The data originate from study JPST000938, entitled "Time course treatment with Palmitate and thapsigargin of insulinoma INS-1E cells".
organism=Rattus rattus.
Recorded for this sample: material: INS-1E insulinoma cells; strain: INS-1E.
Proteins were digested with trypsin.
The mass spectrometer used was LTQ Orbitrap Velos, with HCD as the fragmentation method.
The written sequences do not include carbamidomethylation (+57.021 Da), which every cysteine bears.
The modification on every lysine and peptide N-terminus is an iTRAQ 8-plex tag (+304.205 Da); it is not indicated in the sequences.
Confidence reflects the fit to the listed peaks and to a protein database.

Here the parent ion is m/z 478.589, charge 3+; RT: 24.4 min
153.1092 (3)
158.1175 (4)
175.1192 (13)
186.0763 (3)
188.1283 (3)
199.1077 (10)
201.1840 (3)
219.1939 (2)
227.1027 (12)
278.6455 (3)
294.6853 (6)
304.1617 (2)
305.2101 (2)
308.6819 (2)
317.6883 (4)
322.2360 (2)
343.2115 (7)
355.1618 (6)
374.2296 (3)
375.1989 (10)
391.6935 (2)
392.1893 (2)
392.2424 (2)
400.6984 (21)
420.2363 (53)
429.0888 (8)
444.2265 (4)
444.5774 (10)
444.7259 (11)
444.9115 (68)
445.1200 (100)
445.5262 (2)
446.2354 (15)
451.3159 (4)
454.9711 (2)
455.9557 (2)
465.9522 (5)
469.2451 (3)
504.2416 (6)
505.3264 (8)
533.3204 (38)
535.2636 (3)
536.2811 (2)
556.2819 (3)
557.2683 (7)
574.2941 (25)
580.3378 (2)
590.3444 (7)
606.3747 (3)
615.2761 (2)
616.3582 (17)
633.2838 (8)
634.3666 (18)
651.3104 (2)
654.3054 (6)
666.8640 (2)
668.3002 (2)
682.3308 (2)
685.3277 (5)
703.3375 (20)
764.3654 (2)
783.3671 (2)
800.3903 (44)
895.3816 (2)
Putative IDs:
1. DLTPEQAAER (confident, 99%)
PTMs: only the fixed ones
Calculated mass: 1432.7465 Da
Explained intensity: 53%
Bonds covered: 9 of 9
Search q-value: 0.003
Measured neutral mass: 1432.745 Da
Order not fixed by the main ion series: none
Ion assignments:
y1: 175.1192
TP internal: 199.1077
PE internal: 227.1027
y5-H2O++: 278.6455
y2: 304.1617
intact tag: 305.2101
PEQ internal: 355.1618
y3: 375.1989
y7-H2O++: 391.6935
y7-NH3++: 392.1893
a1: 392.2424
y7++: 400.6984
b1: 420.2363
y4: 446.2354
a2: 505.3264
b2: 533.3204
y5-H2O: 556.2819
y5-NH3: 557.2683
y5: 574.2941
a3: 606.3747
b3-H2O: 616.3582
b3: 634.3666
y6-H2O: 685.3277
y6: 703.3375
y7-NH3: 783.3671
y7: 800.3903